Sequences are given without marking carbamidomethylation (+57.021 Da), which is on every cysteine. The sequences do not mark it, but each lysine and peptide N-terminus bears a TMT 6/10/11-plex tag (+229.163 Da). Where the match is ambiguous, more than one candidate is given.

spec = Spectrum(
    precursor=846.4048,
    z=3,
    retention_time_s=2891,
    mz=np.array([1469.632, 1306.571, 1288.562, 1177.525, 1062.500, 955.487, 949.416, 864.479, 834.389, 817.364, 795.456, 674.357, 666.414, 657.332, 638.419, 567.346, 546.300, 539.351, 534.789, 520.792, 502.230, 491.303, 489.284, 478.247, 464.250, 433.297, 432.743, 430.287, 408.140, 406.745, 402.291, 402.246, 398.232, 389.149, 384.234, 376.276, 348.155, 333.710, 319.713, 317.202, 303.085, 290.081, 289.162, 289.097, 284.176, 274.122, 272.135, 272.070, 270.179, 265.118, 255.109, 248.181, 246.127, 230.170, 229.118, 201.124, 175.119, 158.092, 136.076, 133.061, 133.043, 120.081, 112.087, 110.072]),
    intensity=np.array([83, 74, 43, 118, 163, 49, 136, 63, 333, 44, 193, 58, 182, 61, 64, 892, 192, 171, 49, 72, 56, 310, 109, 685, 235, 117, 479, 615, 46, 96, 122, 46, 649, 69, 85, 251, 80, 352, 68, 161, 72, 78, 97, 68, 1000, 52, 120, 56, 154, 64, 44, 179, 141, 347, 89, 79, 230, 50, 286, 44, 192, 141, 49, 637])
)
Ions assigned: y1 = 175.119, y2 = 289.162, y3 = 402.246, y5 = 546.300, y6 = 674.357, y7 = 834.389, y8 = 949.416, y9 = 1062.500, y10 = 1177.525, y11 = 1306.571, y12 = 1469.632, b1 = 317.202, b2 = 430.287, b3 = 567.346, b3^2+ = 284.176, b4 = 666.414, b4^2+ = 333.710, b5 = 795.456, b5^2+ = 398.232, b6 = 955.487, b6^2+ = 478.247, b7^2+ = 534.789, y1-NH3 = 158.092, y2-NH3 = 272.135, y3-H2O = 384.234, y6-NH3 = 657.332, y7-NH3 = 817.364, y11-H2O = 1288.562, a2 = 402.291, a3 = 539.351, a4 = 638.419, int. SI = 201.124, int. VE = 229.118, int. CL-CO = 246.127, int. EC-H2O = 272.070, int. CL = 274.122, int. CQ = 289.097, int. EC = 290.081, int. VEC = 389.149, int. YED = 408.140, int. VECL = 502.230, imm(H) = 110.072, imm(R-NH3) = 112.087, imm(C(cam)) = 133.043, imm(Y) = 136.076, cleaved tag = 230.170
First choice: SIHVECLYEDLDCQGSINR, probability 99%
Molecular formula: C103[13C]4H170N29[15N]O37S2
Monoisotopic mass: 2536.1889 Da
Precursor mass error: +1.4 ppm
Backbone bonds with an ion: 17 of 18
Neutral mass: 2536.193 Da
Stretches of unproven order: G15-S16

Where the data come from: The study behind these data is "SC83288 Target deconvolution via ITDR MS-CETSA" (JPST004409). Biological source: Plasmodium falciparum. The sample: run type: fraction series; material: live cells; treatment: SC83288 dose series and vehicle (DMSO); thermal challenge temperature: 37 °C; TMT channels: 10-point SC83288 concentration range and DMSO; fraction: 8. The proteins underwent trypsin digestion. Recorded with HCD fragmentation (instrument: Q Exactive).